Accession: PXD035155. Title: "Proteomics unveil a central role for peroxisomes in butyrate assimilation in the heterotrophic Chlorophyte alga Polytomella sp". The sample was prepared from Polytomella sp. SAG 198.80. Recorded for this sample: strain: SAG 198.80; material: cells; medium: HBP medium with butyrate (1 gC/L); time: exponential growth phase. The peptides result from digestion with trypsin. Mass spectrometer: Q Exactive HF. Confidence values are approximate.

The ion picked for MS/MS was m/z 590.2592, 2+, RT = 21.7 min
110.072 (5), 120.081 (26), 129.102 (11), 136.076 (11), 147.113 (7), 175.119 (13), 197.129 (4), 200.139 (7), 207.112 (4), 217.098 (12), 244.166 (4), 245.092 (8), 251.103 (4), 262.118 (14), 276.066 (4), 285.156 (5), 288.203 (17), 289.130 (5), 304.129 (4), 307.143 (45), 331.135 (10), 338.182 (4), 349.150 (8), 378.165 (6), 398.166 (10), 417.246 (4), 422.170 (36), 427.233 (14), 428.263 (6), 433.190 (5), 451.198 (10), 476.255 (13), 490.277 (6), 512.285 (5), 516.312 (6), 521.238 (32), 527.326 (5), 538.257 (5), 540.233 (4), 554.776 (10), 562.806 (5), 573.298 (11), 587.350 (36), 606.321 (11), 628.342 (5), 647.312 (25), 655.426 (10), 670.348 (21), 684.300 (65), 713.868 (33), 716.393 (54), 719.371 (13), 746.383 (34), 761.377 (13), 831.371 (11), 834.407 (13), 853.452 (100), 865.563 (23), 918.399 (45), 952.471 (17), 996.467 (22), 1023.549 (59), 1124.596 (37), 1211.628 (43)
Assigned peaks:
imm. F: 120.081
y1-H2O: 129.102
imm. Y: 136.076
y1: 147.113
b2-NH3: 245.092
b2: 262.118
y2: 307.143
b3: 349.150
int YVD: 378.165
y3: 422.170
y4: 521.238
y5: 684.300
y6: 831.371
y7: 918.399
Sequence: FNSFYVDC[+57.0215]K, confident
Modifications: carbamidomethylation on C8
Molecular formula: C54H74N12O16S
Precursor error: -2.4 ppm
Cleavages seen: 7 of 8
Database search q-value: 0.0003